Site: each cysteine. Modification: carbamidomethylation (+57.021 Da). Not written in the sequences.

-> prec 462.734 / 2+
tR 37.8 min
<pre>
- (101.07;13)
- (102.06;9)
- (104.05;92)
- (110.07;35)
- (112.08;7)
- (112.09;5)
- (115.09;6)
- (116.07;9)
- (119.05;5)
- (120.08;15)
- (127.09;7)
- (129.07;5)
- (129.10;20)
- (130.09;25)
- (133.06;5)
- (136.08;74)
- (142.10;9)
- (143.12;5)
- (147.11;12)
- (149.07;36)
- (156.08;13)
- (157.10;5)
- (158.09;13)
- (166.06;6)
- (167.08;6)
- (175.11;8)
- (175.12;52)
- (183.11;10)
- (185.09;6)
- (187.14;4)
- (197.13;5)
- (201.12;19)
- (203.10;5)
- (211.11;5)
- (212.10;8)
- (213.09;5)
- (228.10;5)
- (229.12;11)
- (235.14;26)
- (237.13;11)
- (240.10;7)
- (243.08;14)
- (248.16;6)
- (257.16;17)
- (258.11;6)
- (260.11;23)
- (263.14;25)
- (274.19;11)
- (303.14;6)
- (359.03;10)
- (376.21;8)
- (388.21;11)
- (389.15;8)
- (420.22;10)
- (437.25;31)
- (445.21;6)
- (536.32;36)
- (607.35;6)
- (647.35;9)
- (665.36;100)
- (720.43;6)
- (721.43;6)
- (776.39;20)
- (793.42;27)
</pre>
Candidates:
1. MQEVYVR (very high)
PTMs: none
Calculated monoisotopic mass: 923.4535 Da
Explained intensity: 66%
Protein match: U6 snRNA-associated Sm-like protein LSm4 (Bma-lsm-4, A0A0H5S241)
Precursor neutral mass: 923.453 Da
Annotation: 175.12 -> y1, 274.19 -> y2, 437.25 -> y3, 536.32 -> y4, 665.36 -> y5, 793.42 -> y6, 260.11 -> b2, 389.15 -> b3, 158.09 -> y1-NH3, 257.16 -> y2-NH3, 420.22 -> y3-NH3, 647.35 -> y5-H2O, 776.39 -> y6-NH3, 388.21 -> y6-H2O^2, 243.08 -> b2-NH3, 201.12 -> EV-CO internal, 211.11 -> EV-H2O internal, 229.12 -> EV internal, 235.14 -> VY-CO internal, 240.10 -> QE-H2O internal, 258.11 -> QE internal, 263.14 -> VY internal, 101.07 -> immonium Q, 102.06 -> immonium E, 104.05 -> immonium M, 112.09 -> immonium R-NH3, 136.08 -> immonium Y

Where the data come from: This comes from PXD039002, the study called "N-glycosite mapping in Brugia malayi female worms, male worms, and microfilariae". The sample originates from Brugia malayi. Worm lysis in SDS/DTT, FASP trypsin digestion, optional Fbs1-GYR N-glycopeptide enrichment, PNGase F deglycosylation in 18O water; nanoLC C18 (Aurora 25 cm) 180 min gradient, Q Exactive, top-10 stepped-energy HCD, technical triplicates. Sample details: material: microfilariae; time: microfilariae; treatment: PNGase F deglycosylation in 18O water; extract: total tryptic peptides (no enrichment). The protease here was trypsin. Note that the data were acquired on Q Exactive with HCD fragmentation.